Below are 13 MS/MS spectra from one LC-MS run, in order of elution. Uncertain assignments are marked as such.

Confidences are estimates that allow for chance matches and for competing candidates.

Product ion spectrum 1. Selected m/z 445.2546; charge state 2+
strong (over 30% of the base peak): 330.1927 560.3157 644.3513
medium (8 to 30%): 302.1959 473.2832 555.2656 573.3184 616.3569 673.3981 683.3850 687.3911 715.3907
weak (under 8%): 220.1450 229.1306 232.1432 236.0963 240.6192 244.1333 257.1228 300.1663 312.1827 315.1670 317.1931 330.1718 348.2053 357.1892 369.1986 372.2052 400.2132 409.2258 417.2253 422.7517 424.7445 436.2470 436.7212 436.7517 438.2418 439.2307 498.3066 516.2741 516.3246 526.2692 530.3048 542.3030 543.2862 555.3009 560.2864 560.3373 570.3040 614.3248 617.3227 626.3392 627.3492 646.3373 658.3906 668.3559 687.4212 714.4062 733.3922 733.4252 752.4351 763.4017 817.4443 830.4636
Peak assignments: no ion series assigned
Best candidate: not identified
Neutral mass: 888.495 Da

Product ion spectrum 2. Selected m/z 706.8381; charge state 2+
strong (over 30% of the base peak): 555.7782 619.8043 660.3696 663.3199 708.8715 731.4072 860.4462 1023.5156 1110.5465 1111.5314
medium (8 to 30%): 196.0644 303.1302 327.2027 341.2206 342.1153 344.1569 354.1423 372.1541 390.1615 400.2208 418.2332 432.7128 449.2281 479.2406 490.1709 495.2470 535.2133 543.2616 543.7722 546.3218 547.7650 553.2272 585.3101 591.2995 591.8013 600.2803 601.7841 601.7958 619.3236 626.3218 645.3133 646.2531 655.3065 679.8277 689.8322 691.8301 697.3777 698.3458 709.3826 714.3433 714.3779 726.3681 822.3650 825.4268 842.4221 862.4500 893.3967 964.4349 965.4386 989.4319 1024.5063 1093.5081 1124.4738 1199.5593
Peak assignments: y4 = 418.23; y5 +K = 546.32; y6 +N = 660.37; y7 +A = 731.41; y8 +E = 860.45; y9 +Y = 1023.52; y10 +S = 1110.55; y10^2+ = 555.78; y11^2+ +A = 591.30; y12^2+ +G = 619.80; y13^2+ +S = 663.32; b4 = 303.13; b5 +S = 390.16; b6 +Y = 553.23; b11 = 1124.47; y4-18 = 400.22; y7-17 = 714.38; y10-17 = 1093.51; b5-18 = 372.15; b6-18 = 535.21; y11^2+ iso1 = 591.80
Best candidate: SSGASYEANKEAAK
Assignment confidence: 99%
Theoretical neutral mass: 1411.6579 Da | Neutral mass: 1411.662 Da | Order taken from the database: A12-K14

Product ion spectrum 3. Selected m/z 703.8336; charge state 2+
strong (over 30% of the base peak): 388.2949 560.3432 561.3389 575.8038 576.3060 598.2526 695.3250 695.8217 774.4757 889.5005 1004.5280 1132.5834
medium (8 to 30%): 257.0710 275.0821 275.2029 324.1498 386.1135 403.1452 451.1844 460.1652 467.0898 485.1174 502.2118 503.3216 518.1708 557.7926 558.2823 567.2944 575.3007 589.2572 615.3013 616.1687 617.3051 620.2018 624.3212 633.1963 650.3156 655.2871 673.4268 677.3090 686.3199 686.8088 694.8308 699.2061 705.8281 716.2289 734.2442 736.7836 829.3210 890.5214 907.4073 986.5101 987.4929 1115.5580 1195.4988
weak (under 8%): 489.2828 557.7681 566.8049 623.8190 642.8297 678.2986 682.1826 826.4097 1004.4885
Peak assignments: y3 +LKK = 388.29; y4 +D = 503.32; y5 +G = 560.34; y6 +I = 673.43; y7 +T = 774.48; y8 +D = 889.50; y9 +D = 1004.53; y10 +Q = 1132.58; y10^2+ = 566.80; y11^2+ +N = 623.82; b2 +C[+57.0215]N = 275.08; b3 +Q = 403.15; b4 +D = 518.17; b5 +D = 633.20; b6 +T = 734.24; y9-18 = 986.51; y9-17 = 987.49; y10-17 = 1115.56; y10-18^2+ = 557.79; y10-17^2+ = 558.28; y11-17^2+ = 615.30; b2-18 = 257.07; b3-17 = 386.11; b5-17 = 616.17; b6-18 = 716.23; b7-18 = 829.32; prec-18^2+ = 694.83; prec-17^2+ = 695.33; prec-17^2+ iso1 = 695.82
Best candidate: C[+57.0215]NQDDTIGDLKK
Assignment confidence: 75%
Neutral mass: 1405.653 Da

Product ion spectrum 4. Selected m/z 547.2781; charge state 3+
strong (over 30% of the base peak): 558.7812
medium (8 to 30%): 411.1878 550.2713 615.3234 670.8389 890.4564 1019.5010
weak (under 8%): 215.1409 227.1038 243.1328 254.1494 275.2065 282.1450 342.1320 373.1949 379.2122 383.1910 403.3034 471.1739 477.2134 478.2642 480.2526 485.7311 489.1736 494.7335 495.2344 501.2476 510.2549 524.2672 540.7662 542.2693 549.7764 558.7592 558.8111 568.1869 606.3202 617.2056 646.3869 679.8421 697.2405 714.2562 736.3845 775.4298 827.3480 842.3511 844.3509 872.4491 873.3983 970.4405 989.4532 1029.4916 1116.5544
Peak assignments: y2 +KK = 275.21; y3 +K = 403.30; y5 +NE = 646.39; y6 +E = 775.43; y7 +D = 890.46; y8 +E = 1019.50; y8^2+ = 510.25; y9 +P = 1116.55; y9^2+ = 558.78; y10^2+ +L = 615.32; y11^2+ +E = 679.84; y12^2+ +L = 736.38; b3 +[-18.0106]-EGL = 282.15; b4 +E = 411.19; b5 +L = 524.27; y6-18^2+ = 379.21; y7-18 = 872.45; y8-18^2+ = 501.25; y9-18^2+ = 549.78; y9-17^2+ = 550.27; y10-18^2+ = 606.32; y11-18^2+ = 670.84; a3 = 254.15; a4 = 383.19; internal LE-28 = 215.14; internal PE = 227.10; internal LE = 243.13; internal PED = 342.13; internal PEDE = 471.17; internal PEDENE = 714.26
Best candidate: [-18.0106]-EGLELPEDENEKKK
Assignment confidence: 75%
Neutral mass: 1638.812 Da

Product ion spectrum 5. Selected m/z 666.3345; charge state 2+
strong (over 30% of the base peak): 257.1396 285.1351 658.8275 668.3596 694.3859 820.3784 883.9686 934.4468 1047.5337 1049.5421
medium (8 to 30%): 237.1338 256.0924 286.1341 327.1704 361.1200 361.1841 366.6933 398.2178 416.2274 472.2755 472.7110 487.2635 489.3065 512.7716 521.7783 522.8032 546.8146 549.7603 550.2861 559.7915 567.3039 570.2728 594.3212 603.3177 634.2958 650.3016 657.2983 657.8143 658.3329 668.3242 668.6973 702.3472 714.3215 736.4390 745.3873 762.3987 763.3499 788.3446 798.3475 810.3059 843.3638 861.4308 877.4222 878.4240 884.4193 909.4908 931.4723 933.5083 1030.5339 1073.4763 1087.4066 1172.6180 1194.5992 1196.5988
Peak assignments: no ion series assigned
Best candidate: no confident match
Neutral mass: 1330.654 Da

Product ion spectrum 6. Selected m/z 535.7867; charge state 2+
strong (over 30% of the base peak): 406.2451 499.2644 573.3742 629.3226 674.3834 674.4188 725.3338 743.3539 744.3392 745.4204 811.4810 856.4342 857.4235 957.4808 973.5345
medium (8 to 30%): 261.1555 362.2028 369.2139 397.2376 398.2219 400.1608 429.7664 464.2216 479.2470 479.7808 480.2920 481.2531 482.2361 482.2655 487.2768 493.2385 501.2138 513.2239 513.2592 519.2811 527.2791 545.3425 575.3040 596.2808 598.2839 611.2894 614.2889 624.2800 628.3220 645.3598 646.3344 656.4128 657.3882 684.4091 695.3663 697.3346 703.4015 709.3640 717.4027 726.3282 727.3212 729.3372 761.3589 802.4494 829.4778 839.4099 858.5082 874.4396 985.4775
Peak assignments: no ion series assigned
Best candidate: no reliable match
Neutral mass: 1069.559 Da

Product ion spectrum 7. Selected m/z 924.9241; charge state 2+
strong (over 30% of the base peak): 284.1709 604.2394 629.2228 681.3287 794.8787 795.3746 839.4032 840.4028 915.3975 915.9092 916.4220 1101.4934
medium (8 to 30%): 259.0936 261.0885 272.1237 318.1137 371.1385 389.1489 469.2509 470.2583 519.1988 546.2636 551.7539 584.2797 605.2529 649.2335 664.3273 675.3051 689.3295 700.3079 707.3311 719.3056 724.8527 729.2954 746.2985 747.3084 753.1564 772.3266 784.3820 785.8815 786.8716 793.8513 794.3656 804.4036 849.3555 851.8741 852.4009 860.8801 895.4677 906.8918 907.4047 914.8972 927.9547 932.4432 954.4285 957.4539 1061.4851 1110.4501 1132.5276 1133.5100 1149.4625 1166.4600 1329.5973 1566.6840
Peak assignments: y2 +HK = 284.17; y5 +EFE = 689.33; y7 +KD = 932.44; y8 +E = 1061.49; y9 +A = 1132.53; y13^2+ = 794.88; b2 +ME = 261.09; b5 +TNQ = 604.24; b14^2+ = 851.87; y13-18^2+ = 785.88; b6-17 = 700.31; prec-18^2+ = 915.91; prec-17^2+ = 916.42; y13^2+ iso1 = 795.37
Best candidate: METNQLAEKDEFEHK
Assignment confidence: 99%
Theoretical neutral mass: 1847.8360 Da | Neutral mass: 1847.834 Da | Order taken from the database: M1-E2, T3-Q5, K9-D10, E11-E13

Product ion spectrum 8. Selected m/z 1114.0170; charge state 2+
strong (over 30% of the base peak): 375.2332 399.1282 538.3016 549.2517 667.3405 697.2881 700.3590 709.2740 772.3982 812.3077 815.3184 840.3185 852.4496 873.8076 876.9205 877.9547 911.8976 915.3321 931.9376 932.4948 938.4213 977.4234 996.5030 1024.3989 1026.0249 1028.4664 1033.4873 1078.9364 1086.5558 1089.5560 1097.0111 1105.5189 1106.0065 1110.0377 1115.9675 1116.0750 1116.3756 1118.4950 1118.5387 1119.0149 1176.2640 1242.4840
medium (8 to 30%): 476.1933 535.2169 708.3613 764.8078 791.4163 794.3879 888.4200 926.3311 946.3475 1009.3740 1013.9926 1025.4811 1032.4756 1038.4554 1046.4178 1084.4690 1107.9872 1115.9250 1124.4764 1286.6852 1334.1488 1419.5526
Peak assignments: y3 +ISR = 375.23; y4 +Y = 538.30; y5 +E = 667.34; y6 +K[+57.0215] = 852.45; y8 +SF = 1086.56; y10 +VT = 1286.69; y11^2+ +E = 708.36; y13^2+ +GD = 794.39; y15^2+ +TS = 888.42; y16^2+ +S = 931.94; y18^2+ +NS = 1032.48; b7 = 697.29; b8 +D = 812.31; b5-18 = 535.22; prec-17^2+ = 1105.52
Best candidate: YNSSTSGDEVTSFK[+57.0215]EYISR
Assignment confidence: 75%
Neutral mass: 2226.019 Da

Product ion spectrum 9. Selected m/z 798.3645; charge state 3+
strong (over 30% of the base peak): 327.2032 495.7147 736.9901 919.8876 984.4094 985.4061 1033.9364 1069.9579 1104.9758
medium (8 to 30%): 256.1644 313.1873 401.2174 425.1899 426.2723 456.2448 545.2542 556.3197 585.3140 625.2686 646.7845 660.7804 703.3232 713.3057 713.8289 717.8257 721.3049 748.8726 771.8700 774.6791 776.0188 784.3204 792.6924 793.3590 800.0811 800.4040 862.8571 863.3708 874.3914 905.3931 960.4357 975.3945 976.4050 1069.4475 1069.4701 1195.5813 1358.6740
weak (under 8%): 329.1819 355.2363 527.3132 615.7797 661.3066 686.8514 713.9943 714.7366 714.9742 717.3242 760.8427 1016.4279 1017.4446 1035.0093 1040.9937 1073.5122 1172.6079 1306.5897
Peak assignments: y5 = 585.31; y8 +SC[+57.0215]Q = 960.44; y9 +I = 1073.51; y15^2+ = 862.86; y16^2+ +N = 919.89; y17^2+ +E = 984.41; y18^2+ +V = 1033.94; y19^2+ +A = 1069.47; y19^3+ = 713.31; y20^2+ +A = 1104.98; y20^3+ = 736.99; y21^3+ +I = 774.68; b3 +AIA = 256.16; b4 +A = 327.20; b5 +V = 426.27; y17-18^2+ = 975.39; prec-17^3+ = 792.69; internal IAAV = 355.24
Best candidate: AIAAVENPADVC[+57.0215]AISC[+57.0215]QPQGQR with a potassium ion in place of a proton (+37.956 Da) (unlocalised)
Assignment confidence: 40%
Neutral mass: 2392.072 Da

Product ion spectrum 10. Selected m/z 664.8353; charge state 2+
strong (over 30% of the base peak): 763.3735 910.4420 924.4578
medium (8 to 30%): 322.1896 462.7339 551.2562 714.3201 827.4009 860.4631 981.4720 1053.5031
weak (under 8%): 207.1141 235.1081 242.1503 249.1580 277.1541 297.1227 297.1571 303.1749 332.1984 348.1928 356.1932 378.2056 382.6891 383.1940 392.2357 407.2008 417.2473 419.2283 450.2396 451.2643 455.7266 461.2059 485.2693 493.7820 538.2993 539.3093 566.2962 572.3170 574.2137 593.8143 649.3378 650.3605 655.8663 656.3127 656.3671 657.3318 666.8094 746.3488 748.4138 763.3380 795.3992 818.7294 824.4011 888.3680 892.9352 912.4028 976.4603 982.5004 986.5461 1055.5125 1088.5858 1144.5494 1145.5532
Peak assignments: no ion series assigned
Best candidate: unassigned
Neutral mass: 1327.656 Da

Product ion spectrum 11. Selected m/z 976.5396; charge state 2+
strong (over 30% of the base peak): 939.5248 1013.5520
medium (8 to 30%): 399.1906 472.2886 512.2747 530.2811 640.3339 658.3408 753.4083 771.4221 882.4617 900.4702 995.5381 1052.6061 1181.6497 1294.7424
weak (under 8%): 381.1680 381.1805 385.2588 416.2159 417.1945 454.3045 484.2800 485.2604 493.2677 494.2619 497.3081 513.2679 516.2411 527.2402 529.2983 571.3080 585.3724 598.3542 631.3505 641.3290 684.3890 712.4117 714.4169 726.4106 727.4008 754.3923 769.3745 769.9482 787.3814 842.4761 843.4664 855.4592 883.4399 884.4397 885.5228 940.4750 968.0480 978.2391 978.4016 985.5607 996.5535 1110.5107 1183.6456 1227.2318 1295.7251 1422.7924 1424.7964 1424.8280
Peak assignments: y3 +PIR = 385.26; y4 +S = 472.29; y5 +L = 585.37; y6 +E = 714.42; y7 +Q = 842.48; y8 +P = 939.52; y9 +I = 1052.61; y10 +E = 1181.65; y11 +L = 1294.74; b6 = 658.34; b7 +L = 771.42; b8 +E = 900.47; b9 +I = 1013.55; b6-18 = 640.33; b7-18 = 753.41; b7-17 = 754.39; b8-18 = 882.46; b8-17 = 883.44; b9-18 = 995.54; a9 = 985.56; b8-17 iso1 = 884.44
Best candidate: LDSSVK[+27.9949]LEIPQELSPIR
Assignment confidence: 60%
Alternatives: [+27.9949]-LDSSVKLEIPQELSPIR (confidence 20%)
Neutral mass: 1951.065 Da

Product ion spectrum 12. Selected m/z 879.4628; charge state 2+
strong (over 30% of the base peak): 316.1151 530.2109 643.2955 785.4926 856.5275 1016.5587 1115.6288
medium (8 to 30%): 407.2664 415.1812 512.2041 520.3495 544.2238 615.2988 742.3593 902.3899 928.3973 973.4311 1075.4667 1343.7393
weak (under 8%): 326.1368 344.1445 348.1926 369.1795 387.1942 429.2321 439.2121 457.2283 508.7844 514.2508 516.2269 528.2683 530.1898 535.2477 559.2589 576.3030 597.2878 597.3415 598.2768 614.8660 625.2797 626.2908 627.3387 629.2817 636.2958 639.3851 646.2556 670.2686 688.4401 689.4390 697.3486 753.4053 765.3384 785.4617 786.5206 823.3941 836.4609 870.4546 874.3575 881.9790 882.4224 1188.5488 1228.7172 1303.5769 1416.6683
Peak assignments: no ion series assigned
Best candidate: none found
Neutral mass: 1756.911 Da

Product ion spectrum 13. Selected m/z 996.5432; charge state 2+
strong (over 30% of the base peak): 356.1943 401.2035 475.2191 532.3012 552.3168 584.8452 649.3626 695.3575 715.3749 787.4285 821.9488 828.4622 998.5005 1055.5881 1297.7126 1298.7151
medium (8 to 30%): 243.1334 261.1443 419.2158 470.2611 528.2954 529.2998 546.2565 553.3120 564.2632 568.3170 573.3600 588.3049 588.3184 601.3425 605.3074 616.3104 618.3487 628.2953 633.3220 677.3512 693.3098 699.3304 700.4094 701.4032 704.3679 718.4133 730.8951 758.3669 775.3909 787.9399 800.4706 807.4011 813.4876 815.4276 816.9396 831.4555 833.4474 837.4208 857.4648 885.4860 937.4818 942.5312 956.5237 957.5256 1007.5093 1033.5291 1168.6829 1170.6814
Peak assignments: y2 +EI = 261.14; y4 +SA = 419.22; y5 +L = 532.30; y6 +Y = 695.36; y8 +LE = 937.48; b5 = 356.19; b7 +PV = 552.32; b8 +Y = 715.37; b9 +L = 828.46; b10 +G = 885.49; b11 +A = 956.52; b12 +V = 1055.59; b13 +L = 1168.68; b14 +E = 1297.71; y2-18 = 243.13; y4-18 = 401.20; y6-18 = 677.35; a9 = 800.47; b11 iso1 = 957.53; b14 iso1 = 1298.72
Best candidate: VGAGAPVYLGAVLEYLSAEI
Assignment confidence: 99%
Theoretical neutral mass: 1991.0615 Da | Neutral mass: 1991.072 Da | Order taken from the database: V1-A5, P6-V7, S17-A18, E19-I20

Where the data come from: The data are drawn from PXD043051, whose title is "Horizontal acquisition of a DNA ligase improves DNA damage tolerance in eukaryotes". The biological source of the sample is Adineta vaga. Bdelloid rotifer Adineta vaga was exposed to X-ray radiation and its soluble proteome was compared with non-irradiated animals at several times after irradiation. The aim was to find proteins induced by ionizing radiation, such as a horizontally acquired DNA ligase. Sample conditions: material: whole animal soluble protein extract. enzyme=trypsin. The data come from timsTOF Pro.